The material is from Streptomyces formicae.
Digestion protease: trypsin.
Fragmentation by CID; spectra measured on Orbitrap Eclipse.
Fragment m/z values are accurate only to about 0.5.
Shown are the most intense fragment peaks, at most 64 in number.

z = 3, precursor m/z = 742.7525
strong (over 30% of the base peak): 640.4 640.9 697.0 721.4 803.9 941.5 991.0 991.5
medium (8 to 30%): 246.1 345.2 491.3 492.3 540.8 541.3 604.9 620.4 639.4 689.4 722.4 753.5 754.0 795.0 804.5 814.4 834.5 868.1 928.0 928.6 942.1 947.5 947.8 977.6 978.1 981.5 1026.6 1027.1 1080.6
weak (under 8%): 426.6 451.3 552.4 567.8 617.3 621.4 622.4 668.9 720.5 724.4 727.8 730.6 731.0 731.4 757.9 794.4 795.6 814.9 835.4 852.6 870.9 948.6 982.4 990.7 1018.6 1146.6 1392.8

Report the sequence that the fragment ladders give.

The precursor at m/z 742.7525 with charge 3+ has a neutral mass of 2225.236 Da.

Here is the y series, read from the C-terminus and starting from water plus a proton (19.018):
y2 246.1: +227.1 = a gap that may be A + R, or L/I + N, or Q + V (this step gives no order)
y3 345.2: +99.1 = V
y4 492.3: +147.1 = F
y5 620.4: +128.1 = Q
y6 721.4: +101.0 = T
y7 834.5: +113.1 = L/I
y8 947.5: +113.0 = L/I
y9 1018.6: +71.1 = A
y10 1146.6: +128.0 = Q
Final y -> MH+: 1079.6 = a gap that this step does not resolve

In the b series, reading runs from the N-terminus and begins at a proton (1.007):
b? 689.4: +688.4 = a gap that this step does not resolve
b? 852.6: +163.2 = Y
b? 981.5: +128.9 = E
b? 1080.6: +99.1 = V
b? 1392.8: +312.2 = a mass that would fit R + R

Sequence with mass gaps: <688.4>YEVQALLTQFV<227.1>. L stands for leucine or isoleucine, which have the same mass.

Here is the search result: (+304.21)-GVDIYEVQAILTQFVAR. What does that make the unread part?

The gap of 688.4 is (+304.21)-GVDI, calculated 688.408.
The gap of 227.1 is AR, calculated 227.138.
The whole peptide comes to 2225.238 Da, against 2225.236 measured.

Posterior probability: 99%
Labelled peaks:
* 246.1 = y2
* 345.2 = y3
* 491.3 = b6^2+
* 492.3 = y4
* 540.8 = b7^2+
* 604.9 = b8^2+
* 620.4 = y5
* 621.4 = y5 isotope
* 640.4 = b9^2+
* 689.4 = b4
* 697.0 = b10^2+
* 721.4 = y6
* 722.4 = y6 isotope
* 753.5 = b11^2+
* 795.0 = b12-H2O^2+
* 803.9 = b12^2+
* 834.5 = y7
* 835.4 = y7 isotope
* 852.6 = b5
* 868.1 = b13^2+
* 941.5 = b14^2+
* 947.5 = y8
* 981.5 = b6
* 982.4 = b6 isotope
* 991.0 = b15^2+
* 1018.6 = y9
* 1026.6 = b16^2+
* 1080.6 = b7
* 1146.6 = y10
* 1392.8 = b10